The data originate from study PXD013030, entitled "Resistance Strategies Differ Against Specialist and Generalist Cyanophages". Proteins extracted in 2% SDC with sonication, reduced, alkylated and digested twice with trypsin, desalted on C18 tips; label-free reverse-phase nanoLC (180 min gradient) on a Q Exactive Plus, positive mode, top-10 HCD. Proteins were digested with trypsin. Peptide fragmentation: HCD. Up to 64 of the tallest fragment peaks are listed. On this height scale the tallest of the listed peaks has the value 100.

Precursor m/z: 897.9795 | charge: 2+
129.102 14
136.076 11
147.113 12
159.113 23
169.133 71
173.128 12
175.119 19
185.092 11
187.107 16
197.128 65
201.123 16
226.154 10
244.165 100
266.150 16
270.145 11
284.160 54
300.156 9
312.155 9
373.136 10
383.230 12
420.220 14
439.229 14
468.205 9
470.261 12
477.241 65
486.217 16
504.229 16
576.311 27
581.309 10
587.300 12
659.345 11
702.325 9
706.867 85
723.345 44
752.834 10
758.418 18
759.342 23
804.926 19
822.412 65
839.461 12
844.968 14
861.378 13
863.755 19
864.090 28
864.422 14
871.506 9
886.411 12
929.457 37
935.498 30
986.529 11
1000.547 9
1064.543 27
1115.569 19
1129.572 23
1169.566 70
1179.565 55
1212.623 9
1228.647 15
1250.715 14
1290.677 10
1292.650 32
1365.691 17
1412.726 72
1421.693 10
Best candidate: SVPVPSVSLGLGN[Deamidated]DLDPK
Chance of being right: 98%
PTMs: deamidation on N13
Molecular formula: C79H131N19O28
Calculated monoisotopic mass: 1793.9411 Da
Explained intensity: 34%
Bonds covered: 10 of 17
Order taken from the database: S1-V2, P5-S6, S8-L9, G10-G12, D14-D16
Matched peaks:
129.10  y1-H2O
147.11  y1
159.11  a2
187.11  b2
226.15  y2-H2O
244.17  y2
266.15  b3-H2O
284.16  b3
383.23  b4
587.30  y5
702.33  y6
706.87  y14 2+
804.93  y16 2+
929.46  y9
1129.57  y11
1228.65  y12
1412.73  y14